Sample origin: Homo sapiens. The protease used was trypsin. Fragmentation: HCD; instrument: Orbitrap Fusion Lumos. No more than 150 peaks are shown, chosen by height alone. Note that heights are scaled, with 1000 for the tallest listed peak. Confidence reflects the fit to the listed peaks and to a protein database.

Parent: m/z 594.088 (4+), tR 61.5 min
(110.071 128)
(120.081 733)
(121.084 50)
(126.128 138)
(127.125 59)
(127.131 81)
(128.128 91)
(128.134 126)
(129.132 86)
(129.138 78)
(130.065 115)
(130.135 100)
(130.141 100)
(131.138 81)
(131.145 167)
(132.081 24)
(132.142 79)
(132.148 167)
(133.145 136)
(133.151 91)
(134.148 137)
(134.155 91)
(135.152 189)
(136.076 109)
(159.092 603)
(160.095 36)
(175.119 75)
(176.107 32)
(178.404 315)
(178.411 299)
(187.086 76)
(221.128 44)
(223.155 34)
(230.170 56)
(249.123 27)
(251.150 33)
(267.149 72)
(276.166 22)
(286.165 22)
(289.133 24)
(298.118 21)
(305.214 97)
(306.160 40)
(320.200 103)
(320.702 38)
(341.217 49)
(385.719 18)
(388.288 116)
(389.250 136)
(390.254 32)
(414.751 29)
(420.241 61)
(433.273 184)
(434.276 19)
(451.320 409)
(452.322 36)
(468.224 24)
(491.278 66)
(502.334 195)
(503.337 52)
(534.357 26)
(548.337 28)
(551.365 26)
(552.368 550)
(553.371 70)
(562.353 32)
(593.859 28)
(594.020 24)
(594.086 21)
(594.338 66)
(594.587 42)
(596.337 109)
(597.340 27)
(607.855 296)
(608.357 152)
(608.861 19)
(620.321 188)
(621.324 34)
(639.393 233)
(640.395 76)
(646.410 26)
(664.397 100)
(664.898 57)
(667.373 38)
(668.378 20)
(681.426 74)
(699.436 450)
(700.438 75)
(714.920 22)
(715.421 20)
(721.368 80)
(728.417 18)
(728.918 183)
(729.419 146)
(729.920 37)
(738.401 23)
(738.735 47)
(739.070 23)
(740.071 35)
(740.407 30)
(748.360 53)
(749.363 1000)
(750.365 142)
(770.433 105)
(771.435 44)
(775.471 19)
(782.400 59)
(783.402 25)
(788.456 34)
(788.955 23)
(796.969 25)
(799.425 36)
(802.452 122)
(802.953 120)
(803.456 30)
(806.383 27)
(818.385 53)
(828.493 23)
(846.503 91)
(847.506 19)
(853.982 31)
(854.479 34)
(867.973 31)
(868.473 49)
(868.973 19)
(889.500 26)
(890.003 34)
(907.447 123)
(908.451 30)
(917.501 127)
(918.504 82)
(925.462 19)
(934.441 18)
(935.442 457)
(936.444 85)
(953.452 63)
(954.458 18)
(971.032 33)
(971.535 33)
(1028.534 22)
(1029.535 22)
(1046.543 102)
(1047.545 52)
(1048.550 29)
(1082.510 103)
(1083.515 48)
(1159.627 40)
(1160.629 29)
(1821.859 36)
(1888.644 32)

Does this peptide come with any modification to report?
Yes. To report: a TMTpro tag on the N-terminus and a TMTpro tag on K5.

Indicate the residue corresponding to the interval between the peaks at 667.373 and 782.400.
Taking the difference yields 115.027, in agreement with aspartate (D), residue mass 115.027.

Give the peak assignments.
175.119,y1
276.166,y2
389.250,y3
502.334,y4
639.393,y5
320.200,y5^2
770.433,y6
385.719,y6^2
917.501,y7
1046.543,y8
1159.627,y9
853.982,y11^2
889.500,y12^2
971.032,y13^2
433.273,b1
596.337,b2
667.373,b3
782.400,b4
607.855,b5^2
664.397,b6^2
728.918,b7^2
802.452,b8^2
867.973,b9^2
1028.534,y8-H2O
594.086,prec^4
110.071,H immonium
120.081,F immonium
136.076,Y immonium
305.214,intact tag
126.128,tag reporter
127.125,tag reporter
127.131,tag reporter
128.128,tag reporter
128.134,tag reporter
129.132,tag reporter
129.138,tag reporter
130.135,tag reporter
130.141,tag reporter
131.138,tag reporter
131.145,tag reporter
132.142,tag reporter
132.148,tag reporter
133.145,tag reporter
133.151,tag reporter
134.148,tag reporter
134.155,tag reporter
135.152,tag reporter
121.084,F immonium+i
320.702,y5^2+i
390.254,y3+i
434.276,b1+i
503.337,y4+i
597.340,b2+i
608.357,b5^2+i
608.861,b5^2+2i
640.395,y5+i
664.898,b6^2+i
668.378,b3+i
729.419,b7^2+i
729.920,b7^2+2i
771.435,y6+i
783.402,b4+i
802.953,b8^2+i
803.456,b8^2+2i
854.479,y11^2+i
868.473,b9^2+i
868.973,b9^2+2i
890.003,y12^2+i
918.504,y7+i
971.535,y13^2+i
1029.535,y8-H2O+i
1047.545,y8+i
1048.550,y8+2i
1160.629,y9+i

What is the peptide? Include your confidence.
#1 (tmtpro)-QYADK(tmtpro)LEFMHILTR [very high]
Likely interfering peptide: (tmtpro)-DAEEWFFTK(tmtpro) (3+, m/z 594.32): y1 451.320, b2 491.278, y2 552.368, b3 620.321, y3 699.436, b4 749.363, y4 846.503, b5 935.442, b6 1082.510